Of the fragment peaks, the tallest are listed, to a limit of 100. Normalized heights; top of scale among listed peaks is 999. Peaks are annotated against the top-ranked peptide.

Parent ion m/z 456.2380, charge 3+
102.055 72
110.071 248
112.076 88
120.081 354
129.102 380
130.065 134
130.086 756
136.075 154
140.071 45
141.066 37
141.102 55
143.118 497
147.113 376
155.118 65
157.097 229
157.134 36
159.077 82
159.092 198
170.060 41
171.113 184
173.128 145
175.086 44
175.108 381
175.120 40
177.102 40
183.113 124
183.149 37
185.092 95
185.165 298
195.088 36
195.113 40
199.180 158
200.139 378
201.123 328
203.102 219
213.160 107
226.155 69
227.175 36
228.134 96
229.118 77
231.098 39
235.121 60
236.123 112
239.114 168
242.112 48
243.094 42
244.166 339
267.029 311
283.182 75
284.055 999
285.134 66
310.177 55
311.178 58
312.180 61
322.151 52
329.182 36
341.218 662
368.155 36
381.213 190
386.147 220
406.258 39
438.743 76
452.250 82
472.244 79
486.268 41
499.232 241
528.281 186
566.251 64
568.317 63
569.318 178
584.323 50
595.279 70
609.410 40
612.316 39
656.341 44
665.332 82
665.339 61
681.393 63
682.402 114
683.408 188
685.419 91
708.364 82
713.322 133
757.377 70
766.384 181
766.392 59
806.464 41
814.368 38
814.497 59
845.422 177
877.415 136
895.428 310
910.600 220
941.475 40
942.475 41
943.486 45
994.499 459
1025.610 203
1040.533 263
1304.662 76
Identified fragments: Imm-E at 102.055 | Imm-H at 110.071 | Imm-F at 120.081 | y(1)-18 at 129.102 | y(1)-17 at 130.086 | y(1) at 147.113 | a(2) at 175.108 | b(2)-18 at 185.092 | b(2) at 203.102 | b(3)-18 at 242.112 | ETH internal at 368.155 | y(3) at 381.213 | y(4) at 528.281 | y(5) at 665.339 | y(6) at 766.392 | y(7)-18 at 877.415 | y(7) at 895.428 | y(8) at 994.499
Match: TTGIVETHFSFK
Posterior probability: 99%
Modifications: none
Molecular formula: C63H95N15O19
Theoretical neutral mass: 1365.6929 Da
Intensity explained: 29%
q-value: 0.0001
Neutral mass: 1365.692 Da
Order not fixed by the main ion series: G3-I4, S10-F11

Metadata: Species of origin: Danio rerio. Sample details: material: larval heads. Peptides were generated by digestion with trypsin. Mass spectrometer: Q Exactive. Fragment m/z values are singly charged equivalents where a charge could be assigned, and as recorded otherwise.